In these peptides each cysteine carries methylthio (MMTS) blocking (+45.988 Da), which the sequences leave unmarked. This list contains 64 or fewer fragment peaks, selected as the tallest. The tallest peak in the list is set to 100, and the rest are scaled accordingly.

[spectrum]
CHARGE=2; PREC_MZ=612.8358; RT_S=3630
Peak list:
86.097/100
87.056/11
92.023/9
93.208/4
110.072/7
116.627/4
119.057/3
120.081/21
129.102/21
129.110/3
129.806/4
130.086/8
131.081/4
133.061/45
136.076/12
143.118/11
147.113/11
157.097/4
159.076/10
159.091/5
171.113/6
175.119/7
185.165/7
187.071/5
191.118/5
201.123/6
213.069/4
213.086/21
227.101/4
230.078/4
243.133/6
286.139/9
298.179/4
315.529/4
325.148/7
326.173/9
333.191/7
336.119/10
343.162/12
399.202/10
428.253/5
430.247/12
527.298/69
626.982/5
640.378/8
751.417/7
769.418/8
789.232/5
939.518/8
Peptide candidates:
* GDLGIEIPPWK, probability 0.99
Mods: none
Formula: C58H89N13O16
Explained intensity: 55%
Backbone bonds with an ion: 8 of 10
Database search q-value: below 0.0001
Protein: pyruvate kinase (LOC103517401, A0A3Q0JE86)
Organism: Diaphorina citri
Precursor neutral mass: 1223.657 Da
Ions assigned:
147.113	y(1)
333.191	y(2)
430.247	y(3)
527.298	y(4)
640.378	y(5)
769.418	y(6)
939.518	y(8)
286.139	b(3)
343.162	b(4)
129.102	y(1)-18
130.086	y(1)-17
751.417	y(6)-18
325.148	b(4)-18
143.118	int LG-28
171.113	int LG
243.133	int IE
86.097	imm. L/I
159.091	imm. W

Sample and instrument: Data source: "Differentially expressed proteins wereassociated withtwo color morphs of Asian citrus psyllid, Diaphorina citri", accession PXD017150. organism=Diaphorina citri. Protease used: trypsin. The peptides were measured on Q Exactive.